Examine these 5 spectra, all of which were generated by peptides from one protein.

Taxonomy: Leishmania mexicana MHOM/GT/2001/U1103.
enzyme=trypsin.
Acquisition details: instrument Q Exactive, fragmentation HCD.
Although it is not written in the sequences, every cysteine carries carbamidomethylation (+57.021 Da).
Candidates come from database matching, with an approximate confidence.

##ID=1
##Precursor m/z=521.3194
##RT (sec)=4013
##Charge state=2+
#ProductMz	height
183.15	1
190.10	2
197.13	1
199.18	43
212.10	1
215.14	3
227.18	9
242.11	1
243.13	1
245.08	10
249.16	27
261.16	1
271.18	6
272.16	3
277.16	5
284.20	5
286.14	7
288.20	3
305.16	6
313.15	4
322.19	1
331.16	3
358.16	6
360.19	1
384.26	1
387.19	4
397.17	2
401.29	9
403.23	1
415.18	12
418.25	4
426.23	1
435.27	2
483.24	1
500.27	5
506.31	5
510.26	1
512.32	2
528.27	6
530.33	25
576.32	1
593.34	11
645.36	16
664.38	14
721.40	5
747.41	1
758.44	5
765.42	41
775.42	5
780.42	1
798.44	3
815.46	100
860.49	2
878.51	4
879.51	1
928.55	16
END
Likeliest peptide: IIGLDEILR
ID confidence: 99%
Annotated peaks: 199.18: a2 | 215.14: internal EI-CO | 227.18: b2 | 243.13: internal EI | 245.08: internal DE | 271.18: y2-NH3 | 284.20: b3 | 286.14: internal GLD | 288.20: y2 | 358.16: internal LDE | 384.26: y3-NH3 | 401.29: y3 | 415.18: internal GLDE | 512.32: y4-H2O | 530.33: y4 | 645.36: y5 | 758.44: y6 | 798.44: y7-NH3 | 815.46: y7 | 928.55: y8

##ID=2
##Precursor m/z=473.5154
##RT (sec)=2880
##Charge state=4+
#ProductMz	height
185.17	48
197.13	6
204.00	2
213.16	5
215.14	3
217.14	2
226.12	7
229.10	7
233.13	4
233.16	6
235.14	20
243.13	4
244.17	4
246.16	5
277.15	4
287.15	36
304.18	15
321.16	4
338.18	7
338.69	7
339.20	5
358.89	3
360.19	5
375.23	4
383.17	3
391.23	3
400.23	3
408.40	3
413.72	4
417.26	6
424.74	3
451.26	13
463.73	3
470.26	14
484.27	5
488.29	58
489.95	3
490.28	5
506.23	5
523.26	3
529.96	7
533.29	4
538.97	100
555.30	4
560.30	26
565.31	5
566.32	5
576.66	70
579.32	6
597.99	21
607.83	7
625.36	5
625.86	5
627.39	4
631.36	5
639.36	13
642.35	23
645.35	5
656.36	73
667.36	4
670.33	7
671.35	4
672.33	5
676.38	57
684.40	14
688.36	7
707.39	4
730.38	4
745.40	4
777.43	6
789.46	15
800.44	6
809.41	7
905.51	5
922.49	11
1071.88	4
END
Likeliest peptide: VLFRPM(ox)ADRLPQIYR
ID confidence: 99%
Annotated peaks: 185.17: a2 | 213.16: b2 | 321.16: y2-NH3 | 338.18: y2 | 338.69: y5^2+ | 339.20: internal LPQ | 451.26: y3 | 560.30: y13^3+ | 566.32: y9^2+ | 579.32: y4 | 597.99: y14^3+ | 656.36: y11-CH4SO^2+ | 676.38: y5 | 688.36: y11^2+ | 777.43: b13^2+ | 789.46: y6

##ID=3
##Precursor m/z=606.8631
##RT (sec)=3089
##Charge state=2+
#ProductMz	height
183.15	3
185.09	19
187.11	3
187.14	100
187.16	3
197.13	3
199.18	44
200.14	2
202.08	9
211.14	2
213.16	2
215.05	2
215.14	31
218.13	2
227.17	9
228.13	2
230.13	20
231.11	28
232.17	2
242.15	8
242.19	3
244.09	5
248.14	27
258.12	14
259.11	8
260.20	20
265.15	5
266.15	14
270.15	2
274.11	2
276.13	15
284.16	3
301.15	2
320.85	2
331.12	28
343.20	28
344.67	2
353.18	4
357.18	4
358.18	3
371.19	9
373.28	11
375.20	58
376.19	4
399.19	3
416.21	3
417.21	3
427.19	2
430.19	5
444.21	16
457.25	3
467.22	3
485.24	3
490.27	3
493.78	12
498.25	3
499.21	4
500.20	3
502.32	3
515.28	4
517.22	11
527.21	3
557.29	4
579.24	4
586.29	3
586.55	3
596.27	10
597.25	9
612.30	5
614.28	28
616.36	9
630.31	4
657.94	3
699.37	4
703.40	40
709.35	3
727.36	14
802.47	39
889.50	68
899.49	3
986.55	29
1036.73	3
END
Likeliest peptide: ILPSVSNEILK
ID confidence: 99%
Annotated peaks: 199.18: a2 | 227.17: b2 | 242.19: y2-H2O | 260.20: y2 | 266.15: internal PSV-H2O | 284.16: internal PSV | 301.15: internal VSN | 331.12: internal SNE | 343.20: y6-H2O^2+ | 371.19: internal PSVS | 373.28: y3 | 430.19: internal VSNE | 444.21: internal SNEI | 493.78: y9^2+ | 502.32: y4 | 614.28: internal PSVSNE | 616.36: y5 | 703.40: y6 | 802.47: y7 | 889.50: y8 | 986.55: y9

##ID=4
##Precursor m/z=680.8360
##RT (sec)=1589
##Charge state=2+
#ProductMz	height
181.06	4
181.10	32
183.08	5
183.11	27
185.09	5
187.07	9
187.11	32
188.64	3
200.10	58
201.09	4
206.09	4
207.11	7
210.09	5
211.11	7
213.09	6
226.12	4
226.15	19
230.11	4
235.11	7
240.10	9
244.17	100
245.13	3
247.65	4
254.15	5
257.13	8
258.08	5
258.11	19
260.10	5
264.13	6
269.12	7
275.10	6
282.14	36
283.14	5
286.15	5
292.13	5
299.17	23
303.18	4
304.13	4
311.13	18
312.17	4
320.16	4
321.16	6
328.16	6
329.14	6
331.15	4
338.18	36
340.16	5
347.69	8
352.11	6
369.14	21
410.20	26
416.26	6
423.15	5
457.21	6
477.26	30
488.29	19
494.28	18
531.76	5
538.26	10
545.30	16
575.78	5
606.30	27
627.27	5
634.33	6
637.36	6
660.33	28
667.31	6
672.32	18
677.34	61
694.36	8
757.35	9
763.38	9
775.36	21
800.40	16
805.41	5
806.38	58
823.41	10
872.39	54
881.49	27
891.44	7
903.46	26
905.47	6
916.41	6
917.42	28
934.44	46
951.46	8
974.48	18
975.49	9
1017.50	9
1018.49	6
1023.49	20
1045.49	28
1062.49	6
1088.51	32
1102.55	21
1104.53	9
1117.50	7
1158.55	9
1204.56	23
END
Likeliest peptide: (pyro)-QVAQQEAERYR
ID confidence: 99%
Annotated peaks: 183.11: a2 | 211.11: b2 | 254.15: a3 | 264.13: b3-H2O | 282.14: b3 | 299.17: internal VAQ | 311.13: internal QEA-H2O | 321.16: y2-NH3 | 329.14: internal QEA | 338.18: y2 | 347.69: y5^2+ | 410.20: b4 | 477.26: y3-NH3 | 494.28: y3 | 531.76: y8-NH3^2+ | 538.26: b5 | 575.78: y9^2+ | 606.30: y4-NH3 | 667.31: b6 | 672.32: precursor-NH3^2+ | 677.34: y5-NH3 | 694.36: y5 | 806.38: y6-NH3 | 823.41: y6 | 934.44: y7-NH3 | 951.46: y7 | 1023.49: b9 | 1062.49: y8-NH3
Probably mixed in: DVQNSGRDPFPK (2+, m/z 680.34): 244.17: y2 | 457.21: b4 | 488.29: y4 | 757.35: b7 | 872.39: b8 | 1017.50: y9

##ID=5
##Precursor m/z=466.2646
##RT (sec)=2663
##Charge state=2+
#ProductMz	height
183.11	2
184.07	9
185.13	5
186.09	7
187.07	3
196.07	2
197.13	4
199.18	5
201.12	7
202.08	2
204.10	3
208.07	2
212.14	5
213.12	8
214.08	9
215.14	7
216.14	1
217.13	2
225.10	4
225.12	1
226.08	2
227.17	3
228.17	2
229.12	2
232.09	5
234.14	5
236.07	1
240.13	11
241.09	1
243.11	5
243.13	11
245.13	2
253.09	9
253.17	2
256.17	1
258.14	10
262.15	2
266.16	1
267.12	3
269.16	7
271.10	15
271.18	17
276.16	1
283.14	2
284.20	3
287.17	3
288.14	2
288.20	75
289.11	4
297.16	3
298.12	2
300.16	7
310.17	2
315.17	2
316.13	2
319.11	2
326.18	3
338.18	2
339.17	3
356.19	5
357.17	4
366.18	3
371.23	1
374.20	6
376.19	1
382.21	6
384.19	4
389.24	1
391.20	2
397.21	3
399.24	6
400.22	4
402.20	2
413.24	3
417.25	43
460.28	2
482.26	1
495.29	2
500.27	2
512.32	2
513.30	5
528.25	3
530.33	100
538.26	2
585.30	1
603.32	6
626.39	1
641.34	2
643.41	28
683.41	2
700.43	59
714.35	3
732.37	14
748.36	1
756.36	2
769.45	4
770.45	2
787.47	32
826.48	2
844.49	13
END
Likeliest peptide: SGSGLLELR
ID confidence: 99%
Annotated peaks: 184.07: internal GSG-H2O | 199.18: internal LL-CO | 202.08: internal GSG | 204.10: a3 | 214.08: b3-H2O | 215.14: internal LE-CO | 225.12: internal LE-H2O | 227.17: internal LL | 232.09: b3 | 240.13: internal SGL-H2O | 243.13: internal LE | 258.14: internal SGL | 271.10: b4-H2O | 271.18: y2-NH3 | 284.20: internal GLL | 288.20: y2 | 289.11: b4 | 315.17: internal GSGL | 371.23: internal SGLL | 374.20: a5 | 384.19: b5-H2O | 399.24: y3-H2O | 400.22: y3-NH3 | 402.20: b5 | 413.24: internal GLLE | 417.25: y3 | 512.32: y4-H2O | 513.30: y4-NH3 | 530.33: y4 | 626.39: y5-NH3 | 643.41: y5 | 683.41: y6-NH3 | 700.43: y6 | 769.45: y7-H2O | 770.45: y7-NH3 | 787.47: y7 | 826.48: y8-H2O | 844.49: y8

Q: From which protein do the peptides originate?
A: Prohibitin (LMXM_16_1610, E9AQX4).

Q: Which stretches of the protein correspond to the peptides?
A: IIGLDEILR (54-62), VLFRPMADRLPQIYR (90-104), ILPSVSNEILK (114-124), QVAQQEAERYR (183-193), SGSGLLELR (227-235).

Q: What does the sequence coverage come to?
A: covered=55; length=268 residues; coverage=21%